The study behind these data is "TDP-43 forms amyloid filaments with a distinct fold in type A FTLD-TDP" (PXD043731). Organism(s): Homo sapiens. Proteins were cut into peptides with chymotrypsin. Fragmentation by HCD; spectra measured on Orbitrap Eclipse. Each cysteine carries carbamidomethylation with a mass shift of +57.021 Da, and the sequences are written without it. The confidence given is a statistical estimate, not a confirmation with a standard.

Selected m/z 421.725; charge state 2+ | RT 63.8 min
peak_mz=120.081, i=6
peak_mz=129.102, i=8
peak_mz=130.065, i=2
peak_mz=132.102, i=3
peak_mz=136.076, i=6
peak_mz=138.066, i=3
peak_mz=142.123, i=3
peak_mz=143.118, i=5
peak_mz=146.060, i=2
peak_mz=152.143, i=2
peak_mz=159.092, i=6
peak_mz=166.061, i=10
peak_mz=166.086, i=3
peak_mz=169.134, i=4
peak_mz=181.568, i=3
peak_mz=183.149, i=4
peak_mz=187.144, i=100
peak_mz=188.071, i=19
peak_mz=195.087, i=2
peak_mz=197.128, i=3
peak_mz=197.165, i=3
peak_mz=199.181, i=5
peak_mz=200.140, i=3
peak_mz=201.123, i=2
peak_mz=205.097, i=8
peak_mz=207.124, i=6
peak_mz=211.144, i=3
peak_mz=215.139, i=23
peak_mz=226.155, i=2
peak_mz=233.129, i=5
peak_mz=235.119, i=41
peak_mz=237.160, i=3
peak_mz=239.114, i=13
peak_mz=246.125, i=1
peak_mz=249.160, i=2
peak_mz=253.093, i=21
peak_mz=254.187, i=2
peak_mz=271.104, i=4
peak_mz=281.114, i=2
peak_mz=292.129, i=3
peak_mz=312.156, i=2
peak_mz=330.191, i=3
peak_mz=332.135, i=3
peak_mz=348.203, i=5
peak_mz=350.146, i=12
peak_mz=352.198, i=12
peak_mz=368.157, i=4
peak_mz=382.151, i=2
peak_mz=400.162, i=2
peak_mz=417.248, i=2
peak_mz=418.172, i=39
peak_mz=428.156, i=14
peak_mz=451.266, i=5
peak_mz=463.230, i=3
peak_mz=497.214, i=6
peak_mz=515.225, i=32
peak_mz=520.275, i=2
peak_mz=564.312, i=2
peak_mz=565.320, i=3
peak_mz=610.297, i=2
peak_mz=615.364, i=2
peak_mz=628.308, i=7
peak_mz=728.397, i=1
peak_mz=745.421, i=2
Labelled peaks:
166.086	y1 +F
281.114	y2 +D
418.172	y3 +H
515.225	y4 +P
628.308	y5 +I
215.139	b2 +TL
400.162	y3-H2O
497.214	y4-H2O
610.297	y5-H2O
197.128	b2-H2O
187.144	a2
183.149	int IP-CO
207.124	int PH-CO
211.144	int IP
235.119	int PH
253.093	int HD
348.203	int IPH
350.146	int PHD
463.230	int IPHD
120.081	immonium F
Sequence: TLIPHDF
ID confidence: 0.99
PTMs: none; Chemical formula: C40H59N9O11; Backbone bonds with an ion: 5 of 6; Protein's organism: Homo sapiens; Measured neutral mass: 841.435 Da; Order not fixed by the main ion series: T1-L2